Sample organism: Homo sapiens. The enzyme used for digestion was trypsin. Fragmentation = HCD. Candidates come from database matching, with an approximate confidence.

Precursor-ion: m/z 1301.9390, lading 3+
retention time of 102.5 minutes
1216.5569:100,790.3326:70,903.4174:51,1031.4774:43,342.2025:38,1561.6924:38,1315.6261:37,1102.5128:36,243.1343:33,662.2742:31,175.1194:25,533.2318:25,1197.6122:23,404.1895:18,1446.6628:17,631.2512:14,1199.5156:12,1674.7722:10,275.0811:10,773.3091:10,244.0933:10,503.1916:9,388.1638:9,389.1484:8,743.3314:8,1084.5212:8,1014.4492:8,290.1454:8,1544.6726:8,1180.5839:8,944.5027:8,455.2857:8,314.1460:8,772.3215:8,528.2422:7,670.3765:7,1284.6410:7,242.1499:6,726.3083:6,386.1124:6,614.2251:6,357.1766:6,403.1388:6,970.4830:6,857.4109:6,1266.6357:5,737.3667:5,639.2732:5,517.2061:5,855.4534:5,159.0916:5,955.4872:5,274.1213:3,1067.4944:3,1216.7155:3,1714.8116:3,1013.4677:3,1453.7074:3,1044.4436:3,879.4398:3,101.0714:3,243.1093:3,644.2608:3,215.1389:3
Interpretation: LEVLSQGQDNLSWNEIQNC[Carbamidomethyl]IDMVNAQIQEENDR picked at isotope +1 - 90%
Modified residues: carbamidomethylation on C19 | Calculated mass: 3901.7847 Da | Bond coverage: 23 of 32 | Source protein: Ras GTPase-activating-like protein IQGAP2 (IQGAP2, Q13576) | Position in protein: 421-453 | Protein's organism: Homo sapiens
Peak assignments:
175.1194 → y1
290.1454 → y2
404.1895 → y3
533.2318 → y4
662.2742 → y5
790.3326 → y6
903.4174 → y7
1031.4774 → y8
1102.5128 → y9
1216.5569 → y10
1315.6261 → y11
1446.6628 → y12
1561.6924 → y13
1674.7722 → y14
243.1343 → b2
342.2025 → b3
455.2857 → b4
670.3765 → b6
855.4534 → b8
970.4830 → b9
1084.5212 → b10
1197.6122 → b11
1284.6410 → b12
644.2608 → y5-H2O
772.3215 → y6-H2O
773.3091 → y6-NH3
1013.4677 → y8-H2O
1014.4492 → y8-NH3
1544.6726 → y13-NH3
1067.4944 → b10-NH3
1180.5839 → b11-NH3
1266.6357 → b12-H2O
1453.7074 → b13-NH3
215.1389 → a2
242.1499 → int IQ
243.1093 → int QN
244.0933 → int QD
274.1213 → int SW
275.0811 → int NC[Carbamidomethyl]
314.1460 → int QGQ
357.1766 → int NEI
388.1638 → int SWN
389.1484 → int C[Carbamidomethyl]ID
403.1388 → int QNC[Carbamidomethyl]
503.1916 → int NC[Carbamidomethyl]ID
517.2061 → int SWNE
101.0714 → imm(Q)
159.0916 → imm(W)